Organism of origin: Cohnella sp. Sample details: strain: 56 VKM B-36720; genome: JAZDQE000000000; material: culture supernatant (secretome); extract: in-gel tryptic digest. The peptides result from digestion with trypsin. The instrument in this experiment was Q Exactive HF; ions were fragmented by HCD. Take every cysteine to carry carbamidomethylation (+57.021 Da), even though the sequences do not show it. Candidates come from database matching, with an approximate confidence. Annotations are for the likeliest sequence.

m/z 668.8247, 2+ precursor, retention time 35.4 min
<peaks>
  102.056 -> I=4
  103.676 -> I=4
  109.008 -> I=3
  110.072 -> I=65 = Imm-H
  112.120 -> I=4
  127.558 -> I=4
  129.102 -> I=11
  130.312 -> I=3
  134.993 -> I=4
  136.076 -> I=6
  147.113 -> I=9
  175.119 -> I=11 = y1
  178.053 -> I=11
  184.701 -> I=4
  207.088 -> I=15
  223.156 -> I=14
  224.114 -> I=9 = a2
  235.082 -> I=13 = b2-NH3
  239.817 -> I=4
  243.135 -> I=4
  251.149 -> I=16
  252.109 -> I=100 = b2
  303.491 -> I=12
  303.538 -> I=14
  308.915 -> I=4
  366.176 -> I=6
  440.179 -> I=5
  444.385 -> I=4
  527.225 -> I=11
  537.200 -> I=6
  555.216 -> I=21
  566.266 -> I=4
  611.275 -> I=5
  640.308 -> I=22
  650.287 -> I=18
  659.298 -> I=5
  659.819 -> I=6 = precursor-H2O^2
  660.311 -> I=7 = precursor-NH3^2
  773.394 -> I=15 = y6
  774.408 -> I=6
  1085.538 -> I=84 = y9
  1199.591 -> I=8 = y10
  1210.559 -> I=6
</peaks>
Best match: HNPSQPSWIDR
Certainty: 0.90
Modified residues: none; Elemental formula: C58H85N19O18; Calculated mass: 1335.6320 Da; Matched intensity: 54%; Cleavages seen: 4 of 10; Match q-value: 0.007; Protein: Transketolase (tkt, A0ABT6TK61); Location: 52-62; Measured neutral mass: 1335.635 Da